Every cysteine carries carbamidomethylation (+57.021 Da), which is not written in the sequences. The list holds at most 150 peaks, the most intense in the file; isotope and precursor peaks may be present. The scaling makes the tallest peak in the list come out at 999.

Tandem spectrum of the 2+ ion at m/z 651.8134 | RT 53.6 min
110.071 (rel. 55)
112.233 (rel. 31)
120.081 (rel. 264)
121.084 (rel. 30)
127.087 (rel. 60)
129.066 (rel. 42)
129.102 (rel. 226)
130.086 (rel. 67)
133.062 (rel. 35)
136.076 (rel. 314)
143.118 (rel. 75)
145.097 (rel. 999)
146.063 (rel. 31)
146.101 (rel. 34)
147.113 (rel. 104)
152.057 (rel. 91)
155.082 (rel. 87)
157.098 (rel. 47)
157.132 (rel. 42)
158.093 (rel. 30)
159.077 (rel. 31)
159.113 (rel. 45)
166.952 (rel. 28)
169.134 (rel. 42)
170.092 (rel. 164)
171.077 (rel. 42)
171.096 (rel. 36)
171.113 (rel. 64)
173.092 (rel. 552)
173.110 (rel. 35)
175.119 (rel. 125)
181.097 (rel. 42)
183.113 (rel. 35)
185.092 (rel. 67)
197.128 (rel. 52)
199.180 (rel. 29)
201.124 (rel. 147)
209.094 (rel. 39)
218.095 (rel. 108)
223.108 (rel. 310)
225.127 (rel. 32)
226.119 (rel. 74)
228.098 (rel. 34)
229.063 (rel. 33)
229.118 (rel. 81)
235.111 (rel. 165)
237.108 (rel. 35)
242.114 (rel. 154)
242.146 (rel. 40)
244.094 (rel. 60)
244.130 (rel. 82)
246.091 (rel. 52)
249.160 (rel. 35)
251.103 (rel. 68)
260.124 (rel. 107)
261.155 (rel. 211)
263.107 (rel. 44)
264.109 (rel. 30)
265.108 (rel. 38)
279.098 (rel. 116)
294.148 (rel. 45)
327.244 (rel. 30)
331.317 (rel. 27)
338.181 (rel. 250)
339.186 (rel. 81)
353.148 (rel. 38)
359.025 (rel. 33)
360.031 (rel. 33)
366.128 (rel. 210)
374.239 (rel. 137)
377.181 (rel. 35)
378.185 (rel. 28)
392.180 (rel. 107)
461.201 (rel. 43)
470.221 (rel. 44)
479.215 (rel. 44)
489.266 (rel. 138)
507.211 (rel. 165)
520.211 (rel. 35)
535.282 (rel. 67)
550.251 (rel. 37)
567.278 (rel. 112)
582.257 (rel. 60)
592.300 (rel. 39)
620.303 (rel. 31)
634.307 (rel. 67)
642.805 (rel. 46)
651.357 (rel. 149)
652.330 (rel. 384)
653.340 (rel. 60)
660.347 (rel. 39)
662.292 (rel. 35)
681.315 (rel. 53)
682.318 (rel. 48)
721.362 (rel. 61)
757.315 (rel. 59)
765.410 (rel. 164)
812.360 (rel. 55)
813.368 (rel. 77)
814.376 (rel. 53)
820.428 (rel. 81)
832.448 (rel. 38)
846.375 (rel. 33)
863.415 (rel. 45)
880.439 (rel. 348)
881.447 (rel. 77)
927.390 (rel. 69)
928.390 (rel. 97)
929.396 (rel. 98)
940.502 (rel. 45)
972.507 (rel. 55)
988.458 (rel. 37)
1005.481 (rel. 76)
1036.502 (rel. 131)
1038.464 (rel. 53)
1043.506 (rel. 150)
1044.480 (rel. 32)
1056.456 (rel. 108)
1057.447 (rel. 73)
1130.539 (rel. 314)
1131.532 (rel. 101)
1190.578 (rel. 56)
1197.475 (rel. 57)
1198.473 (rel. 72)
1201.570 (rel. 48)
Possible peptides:
  TASYDIYDLNK [high, 99%]
Molecular formula: C58H87N13O21 | Precursor mass error: -1.3 ppm | Bond coverage: 9 of 10 | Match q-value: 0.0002 | Source protein: Dipeptidyl peptidase 4 (DPP4, P27487) | Protein positions: 129-139 | Protein's organism: Homo sapiens | Neutral mass: 1301.612 Da
What each peak is:
145.10	a2
173.09	b2
880.44	y7
136.08	imm Y
1130.54	y9
223.11	SY-CO internal
129.10	y1-H2O
261.16	y2
366.13	SYD internal
507.21	DIYD internal
765.41	y6
242.11	b3-H2O
1043.51	y8
201.12	DI-CO internal
489.27	y4
374.24	y3
279.10	YD internal
260.12	b3
392.18	YDI internal
147.11	y1
929.40	b8
155.08	b2-H2O
244.13	y2-NH3
229.12	DI internal
881.45	y7 M+1
251.10	SY internal
130.09	y1-NH3
1201.57	y10
642.81	parent-H2O²⁺
863.42	y7-NH3
479.22	SYDI internal
520.21	b5-H2O
146.10	a2 M+1
159.08	AS internal

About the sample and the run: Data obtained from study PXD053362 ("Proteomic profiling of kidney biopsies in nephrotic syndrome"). Sample: Homo sapiens. Experimental condition: material: laser-microdissected kidney biopsy tissue (FFPE); clinical group: idiopathic nephrotic syndrome. Cleavage enzyme: trypsin. Instrument and fragmentation method: Orbitrap Exploris 480, HCD.